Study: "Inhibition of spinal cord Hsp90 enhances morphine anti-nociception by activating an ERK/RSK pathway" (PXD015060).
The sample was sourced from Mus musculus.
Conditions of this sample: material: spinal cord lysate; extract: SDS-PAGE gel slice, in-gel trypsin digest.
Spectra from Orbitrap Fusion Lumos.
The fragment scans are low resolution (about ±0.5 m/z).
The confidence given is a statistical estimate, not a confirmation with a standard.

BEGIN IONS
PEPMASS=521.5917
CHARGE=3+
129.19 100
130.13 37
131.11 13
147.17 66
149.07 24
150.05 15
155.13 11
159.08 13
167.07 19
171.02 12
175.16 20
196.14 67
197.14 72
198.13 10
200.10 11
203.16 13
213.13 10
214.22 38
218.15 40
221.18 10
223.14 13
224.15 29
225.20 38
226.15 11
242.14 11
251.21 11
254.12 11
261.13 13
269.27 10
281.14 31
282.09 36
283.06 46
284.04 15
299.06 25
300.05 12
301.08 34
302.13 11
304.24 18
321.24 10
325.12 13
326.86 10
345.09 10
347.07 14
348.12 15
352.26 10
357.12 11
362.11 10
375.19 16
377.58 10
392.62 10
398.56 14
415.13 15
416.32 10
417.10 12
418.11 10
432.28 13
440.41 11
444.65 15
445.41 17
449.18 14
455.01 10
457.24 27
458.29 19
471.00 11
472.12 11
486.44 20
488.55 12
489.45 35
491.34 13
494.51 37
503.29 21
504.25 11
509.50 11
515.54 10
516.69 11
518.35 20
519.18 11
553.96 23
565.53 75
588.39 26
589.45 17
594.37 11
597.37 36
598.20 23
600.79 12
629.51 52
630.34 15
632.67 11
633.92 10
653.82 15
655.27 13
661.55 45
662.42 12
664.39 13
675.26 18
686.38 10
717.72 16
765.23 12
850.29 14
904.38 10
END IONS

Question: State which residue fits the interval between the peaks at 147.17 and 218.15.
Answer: Gap: 70.98 | Match: alanine (A) | Residue mass: 71.04

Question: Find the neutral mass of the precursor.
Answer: 1561.753 Da, obtained as 3 × (m/z − 1.00728).

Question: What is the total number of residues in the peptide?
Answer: Residues: 16.

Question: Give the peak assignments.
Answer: 147.17 (y1 +K), 218.15 (y2 +A), 449.18 (y5 +GSS), 518.35 (y10²⁺), 553.96 (y11²⁺ +A), 597.37 (y12²⁺ +S), 661.55 (y14²⁺ +GA), 242.14 (b2 +QL), 299.06 (b3 +G), 457.24 (b5 +AS), 129.19 (y1-H2O), 224.15 (b2-H2O), 281.14 (b3-H2O), 214.22 (a2), 225.20 (y5²⁺ or b2-NH3), 444.65 (y9²⁺ or b9²⁺), 675.26 (y7 or b7)

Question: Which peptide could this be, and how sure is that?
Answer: QLGASAM[Oxidation]GRPEGSSAK
Estimated confidence: 0.99